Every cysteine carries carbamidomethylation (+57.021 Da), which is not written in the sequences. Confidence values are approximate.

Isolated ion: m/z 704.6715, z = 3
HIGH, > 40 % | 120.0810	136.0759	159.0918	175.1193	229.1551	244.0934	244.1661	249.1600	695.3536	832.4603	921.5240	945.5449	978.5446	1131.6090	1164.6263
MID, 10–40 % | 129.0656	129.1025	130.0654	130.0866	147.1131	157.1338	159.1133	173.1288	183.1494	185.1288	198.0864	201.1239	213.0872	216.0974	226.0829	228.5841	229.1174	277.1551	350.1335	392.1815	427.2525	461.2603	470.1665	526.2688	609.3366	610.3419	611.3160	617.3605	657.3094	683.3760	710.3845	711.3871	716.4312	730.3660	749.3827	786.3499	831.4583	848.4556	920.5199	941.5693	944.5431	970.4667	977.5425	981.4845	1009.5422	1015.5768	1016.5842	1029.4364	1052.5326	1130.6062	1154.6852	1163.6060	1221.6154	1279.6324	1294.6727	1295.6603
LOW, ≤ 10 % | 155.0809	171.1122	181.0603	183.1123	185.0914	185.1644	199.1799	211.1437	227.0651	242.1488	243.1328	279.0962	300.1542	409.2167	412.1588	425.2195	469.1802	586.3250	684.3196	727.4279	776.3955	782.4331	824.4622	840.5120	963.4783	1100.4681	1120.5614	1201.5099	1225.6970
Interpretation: LALEQQVETANEEMTFMK, 90%
PTMs: none
Formula: C90H146N22O32S2
Calculated monoisotopic mass: 2110.9915 Da
Error: +0.6 ppm
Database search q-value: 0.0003
Protein: A-kinase anchor protein 9 (AKAP9, Q99996)
Location: 2396-2413
Peak annotations: {"120.0810": "imm. F", "185.1288": "b2+", "129.1025": "y1-H2O+", "147.1131": "y1+", "157.1338": "a2+", "1029.4364": "y8+", "130.0866": "y1-NH3+", "683.3760": "b6+", "657.3094": "y5+", "786.3499": "y6+", "526.2688": "y4+", "427.2525": "b4+", "782.4331": "b7+", "425.2195": "y3+", "1201.5099": "y10+", "1100.4681": "y9+"}

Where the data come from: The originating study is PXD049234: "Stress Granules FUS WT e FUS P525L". Organism: Homo sapiens. Conditions of this sample: material: stress granule immunoprecipitate; genotype: FUS P525L; treatment: anti-GFP pull-down (GFP-G3BP1); stress: sodium arsenite 0.5 mM. Digestion of the proteins employed trypsin. Precursors were fragmented using HCD; instrument: Orbitrap Exploris 480.